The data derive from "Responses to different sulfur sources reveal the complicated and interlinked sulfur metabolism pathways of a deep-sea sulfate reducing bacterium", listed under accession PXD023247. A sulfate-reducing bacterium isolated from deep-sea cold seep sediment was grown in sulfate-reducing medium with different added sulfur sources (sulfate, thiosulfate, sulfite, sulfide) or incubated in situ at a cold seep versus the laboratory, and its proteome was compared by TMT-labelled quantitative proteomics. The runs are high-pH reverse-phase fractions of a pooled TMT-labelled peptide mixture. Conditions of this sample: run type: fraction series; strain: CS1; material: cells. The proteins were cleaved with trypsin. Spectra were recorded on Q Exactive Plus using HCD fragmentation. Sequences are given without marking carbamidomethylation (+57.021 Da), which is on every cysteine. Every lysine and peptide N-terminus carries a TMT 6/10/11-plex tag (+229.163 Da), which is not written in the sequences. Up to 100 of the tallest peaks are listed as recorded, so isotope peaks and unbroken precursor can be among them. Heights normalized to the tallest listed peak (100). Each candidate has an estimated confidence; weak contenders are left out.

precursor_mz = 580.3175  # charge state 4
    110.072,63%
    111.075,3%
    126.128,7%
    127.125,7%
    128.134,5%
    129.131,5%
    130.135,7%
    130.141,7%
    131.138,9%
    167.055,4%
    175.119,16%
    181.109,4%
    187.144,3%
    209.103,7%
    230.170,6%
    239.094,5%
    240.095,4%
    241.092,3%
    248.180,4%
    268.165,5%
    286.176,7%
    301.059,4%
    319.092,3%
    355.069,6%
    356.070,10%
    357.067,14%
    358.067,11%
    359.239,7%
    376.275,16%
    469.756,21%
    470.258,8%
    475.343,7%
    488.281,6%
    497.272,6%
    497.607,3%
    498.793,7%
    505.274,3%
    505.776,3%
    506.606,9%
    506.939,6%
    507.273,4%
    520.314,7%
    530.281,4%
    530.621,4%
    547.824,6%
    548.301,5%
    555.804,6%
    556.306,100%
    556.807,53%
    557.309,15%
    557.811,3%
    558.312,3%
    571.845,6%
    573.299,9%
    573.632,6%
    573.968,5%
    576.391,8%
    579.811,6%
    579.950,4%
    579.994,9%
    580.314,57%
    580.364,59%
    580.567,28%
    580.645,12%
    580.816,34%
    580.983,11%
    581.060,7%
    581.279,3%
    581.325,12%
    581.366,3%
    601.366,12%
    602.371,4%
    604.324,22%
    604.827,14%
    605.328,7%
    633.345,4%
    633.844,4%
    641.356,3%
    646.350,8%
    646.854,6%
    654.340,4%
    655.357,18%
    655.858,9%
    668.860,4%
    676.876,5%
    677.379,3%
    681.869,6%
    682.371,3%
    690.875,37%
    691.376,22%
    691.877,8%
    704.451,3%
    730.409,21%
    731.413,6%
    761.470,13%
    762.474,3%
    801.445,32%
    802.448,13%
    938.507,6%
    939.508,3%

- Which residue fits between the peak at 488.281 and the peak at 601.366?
  A difference of 113.085 is observed; it matches leucine or isoleucine (L/I), residue mass 113.084.

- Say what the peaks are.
  Imm-H (110.07); Imm-H M+1 (111.08); tag reporter (126.13); tag reporter (127.13); tag reporter (128.13); tag reporter (129.13); tag reporter (130.14); tag reporter (130.14); tag reporter (131.14); y1 (175.12); int AH-28 (181.11); int AH (209.10); intact tag (230.17); y3 (359.24); y8^2 (469.76); y8^2 M+1 (470.26); y4 (488.28); int PISAQ (497.27); b7^2 (498.79); y9^2 (505.27); y9^2 M+1 (505.78); b12^3 (506.61); b12^3 M+1 (506.94); b12^3 M+2 (507.27); b13^3 (530.28); y10^2 (555.80); b8^2 (556.31); b8^2 M+1 (556.81); b8^2 M+2 (557.31); b8^2 M+3 (557.81); b14^3 (573.30); b14^3 M+1 (573.63); b14^3 M+2 (573.97); precursor^4 (580.31); precursor^4 M+1 (580.57); precursor^4 M+2 (580.82); y5 (601.37); y5 M+1 (602.37); y11^2 (604.32); y11^2 M+1 (604.83); y11^2 M+2 (605.33); b10-18^2 (646.35); b10-18^2 M+1 (646.85); b10^2 (655.36); b10^2 M+1 (655.86); b11-18^2 (681.87); b11-18^2 M+1 (682.37); b11^2 (690.88); b11^2 M+1 (691.38); b11^2 M+2 (691.88); y6 (730.41); y6 M+1 (731.41); y7 (801.45); y7 M+1 (802.45); y8 (938.51); y8 M+1 (939.51)

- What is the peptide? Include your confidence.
  NRPISAQDPTAHAEIEALR (confidence 99%)

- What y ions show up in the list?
  y1, y3, y4, y5, y6, y7, y8, y9, y10 and y11.

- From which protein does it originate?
  tRNA-specific adenosine deaminase (tadA, A0A6P1ZEM1), residues 36 to 54.

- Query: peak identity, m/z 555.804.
  m/z 555.804 is identified as y10^2, representing the last 10 residues (TAHAEIEALR), charge 2+.